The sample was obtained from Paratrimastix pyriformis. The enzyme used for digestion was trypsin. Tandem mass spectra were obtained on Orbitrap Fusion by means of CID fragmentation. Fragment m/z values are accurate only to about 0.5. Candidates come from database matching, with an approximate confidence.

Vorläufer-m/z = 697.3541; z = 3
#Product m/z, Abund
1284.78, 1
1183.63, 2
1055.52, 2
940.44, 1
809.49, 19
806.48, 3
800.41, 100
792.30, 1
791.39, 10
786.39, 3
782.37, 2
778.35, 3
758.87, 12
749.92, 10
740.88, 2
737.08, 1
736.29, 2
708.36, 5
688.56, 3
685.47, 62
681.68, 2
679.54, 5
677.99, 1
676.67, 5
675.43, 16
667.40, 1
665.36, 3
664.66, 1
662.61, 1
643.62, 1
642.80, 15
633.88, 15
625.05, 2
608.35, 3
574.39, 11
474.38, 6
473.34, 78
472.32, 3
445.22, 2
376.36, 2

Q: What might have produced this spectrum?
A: [+229.1629]-GASYSSGTDQTMTTPK[+229.1629], probability 99%

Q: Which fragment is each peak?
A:
ion	m/z
b14-H2O++	800.41
y2+	473.34
b14++	809.49
y4+	675.43
b11++	642.80
b11-H2O++	633.88
b13++	758.87
y3+	574.39
b13-H2O++	749.92
y2+ 13C	474.38
b12++	708.36
y5+	806.48
b4+	608.35
b6+	782.37
y1+	376.36
b10+	1183.63
b9+	1055.52
b3+	445.22
b8+	940.44

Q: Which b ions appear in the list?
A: b3, b4, b6, b8, b9, b10, b11, b12, b13 and b14.

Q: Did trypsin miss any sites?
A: Count: 0.